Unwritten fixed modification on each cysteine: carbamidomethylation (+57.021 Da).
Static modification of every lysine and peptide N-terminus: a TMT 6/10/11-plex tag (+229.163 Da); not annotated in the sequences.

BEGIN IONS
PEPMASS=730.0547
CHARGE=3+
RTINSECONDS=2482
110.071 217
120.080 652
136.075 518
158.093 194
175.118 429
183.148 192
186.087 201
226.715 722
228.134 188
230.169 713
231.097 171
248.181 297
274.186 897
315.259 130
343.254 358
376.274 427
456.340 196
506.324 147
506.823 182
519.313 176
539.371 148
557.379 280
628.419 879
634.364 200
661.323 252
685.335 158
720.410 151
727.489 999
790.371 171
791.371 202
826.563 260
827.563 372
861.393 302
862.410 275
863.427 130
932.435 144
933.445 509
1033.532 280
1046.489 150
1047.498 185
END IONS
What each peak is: 158.09 y1-NH3+ | 175.12 y1+ | 186.09 internal-QG | 228.13 internal-VQ | 230.17 cleaved tag | 274.19 y2+ | 315.26 a1+ | 343.25 b1+ | 456.34 b2+ | 539.37 b3-H2O+ | 557.38 b3+ | 628.42 b4+ | 661.32 y6+ | 727.49 b5+ | 790.37 y7+ | 826.56 b6+ | 861.39 y8+ | 862.41 y8+ isotope | 863.43 y8+ 2nd isotope | 932.44 y9+ | 1046.49 y10+ | 1047.50 y10+ isotope
Peptide matches:
1) ILTAVVQGMNAAEGNTDVR, probability 0.99
Chemical formula: C89[13C]4H159N26[15N]O31S
Monoisotopic mass: 2187.1521 Da
Share of listed intensity explained: 57%
Cleavages seen: 13 of 18
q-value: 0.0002
Protein: Importin subunit beta-1 (KPNB1, Q9FJD4)
Observed mass: 2187.142 Da
Order not fixed by the main ion series: Q7-M9, G14-D17

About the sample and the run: Origin (species): Arabidopsis thaliana. The sample: material: whole seedlings. Enzymatic digestion was performed using trypsin. The measurements used Q Exactive as the mass spectrometer and HCD for fragmentation.